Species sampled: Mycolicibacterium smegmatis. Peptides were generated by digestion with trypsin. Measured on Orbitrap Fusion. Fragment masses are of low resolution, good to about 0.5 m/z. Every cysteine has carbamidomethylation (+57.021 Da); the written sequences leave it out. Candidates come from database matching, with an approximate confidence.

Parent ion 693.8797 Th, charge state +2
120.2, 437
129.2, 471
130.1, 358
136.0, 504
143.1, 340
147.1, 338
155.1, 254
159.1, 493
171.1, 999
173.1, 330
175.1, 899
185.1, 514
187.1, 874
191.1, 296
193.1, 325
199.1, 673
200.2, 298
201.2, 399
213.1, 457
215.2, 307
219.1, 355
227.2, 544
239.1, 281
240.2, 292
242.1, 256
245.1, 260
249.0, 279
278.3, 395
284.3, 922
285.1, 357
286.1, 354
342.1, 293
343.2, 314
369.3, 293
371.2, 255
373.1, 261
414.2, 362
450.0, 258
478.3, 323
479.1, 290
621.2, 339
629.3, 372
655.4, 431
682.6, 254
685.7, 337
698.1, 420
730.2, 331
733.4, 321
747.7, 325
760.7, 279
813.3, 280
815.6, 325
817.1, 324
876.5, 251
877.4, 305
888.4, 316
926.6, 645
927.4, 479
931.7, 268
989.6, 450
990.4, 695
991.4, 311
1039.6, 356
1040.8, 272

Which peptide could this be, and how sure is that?
- VALINNGNLGM[Oxidation]VR (almost certain)

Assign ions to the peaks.
143.1 -> a2 | 171.1 -> b2 | 175.1 -> y1 | 284.3 -> b3 | 369.3 -> a4 | 478.3 -> y4 | 682.6 -> b7 | 876.5 -> y8 | 990.4 -> y9 | 991.4 -> y9 isotope

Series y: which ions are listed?
y1, y4, y8 and y9.